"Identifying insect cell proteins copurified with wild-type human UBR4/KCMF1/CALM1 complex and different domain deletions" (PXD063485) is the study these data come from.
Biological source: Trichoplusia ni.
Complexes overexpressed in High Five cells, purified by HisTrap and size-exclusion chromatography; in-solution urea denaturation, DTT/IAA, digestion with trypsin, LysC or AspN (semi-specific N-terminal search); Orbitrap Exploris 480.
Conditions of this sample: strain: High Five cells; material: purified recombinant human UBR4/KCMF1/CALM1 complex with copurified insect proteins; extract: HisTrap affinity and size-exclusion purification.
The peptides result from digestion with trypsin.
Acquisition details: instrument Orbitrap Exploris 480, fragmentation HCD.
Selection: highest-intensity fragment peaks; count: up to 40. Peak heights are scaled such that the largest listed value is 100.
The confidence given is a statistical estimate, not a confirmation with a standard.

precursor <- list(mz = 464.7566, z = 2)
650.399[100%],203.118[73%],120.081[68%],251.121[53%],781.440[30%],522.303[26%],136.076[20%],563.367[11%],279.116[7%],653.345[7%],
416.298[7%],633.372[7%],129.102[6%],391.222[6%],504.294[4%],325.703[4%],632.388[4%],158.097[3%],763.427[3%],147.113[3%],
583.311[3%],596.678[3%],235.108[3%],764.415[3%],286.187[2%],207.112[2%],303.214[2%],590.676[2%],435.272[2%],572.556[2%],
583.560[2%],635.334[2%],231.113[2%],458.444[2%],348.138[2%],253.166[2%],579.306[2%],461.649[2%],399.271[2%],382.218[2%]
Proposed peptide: FMSFLRK (confidence 0.99)
Modifications: none | Precursor mass error: -1.5 ppm | Intensity explained: 68% | Backbone bonds with an ion: 6 of 6 | Precursor neutral mass: 927.499 Da | Residues the ladder does not order: none
Identified fragments: 120.081 = imm F; 129.102 = y1-H2O; 147.113 = y1; 207.112 = int(SF-CO); 235.108 = int(SF); 251.121 = a2; 279.116 = b2; 286.187 = y2-NH3; 303.214 = y2; 325.703 = y5++; 348.138 = b3-H2O; 382.218 = y6-H2O++; 391.222 = y6++; 399.271 = y3-NH3; 416.298 = y3; 504.294 = int(SFLR); 563.367 = y4; 632.388 = y5-H2O; 633.372 = y5-NH3; 650.399 = y5; 763.427 = y6-H2O; 764.415 = y6-NH3; 781.440 = y6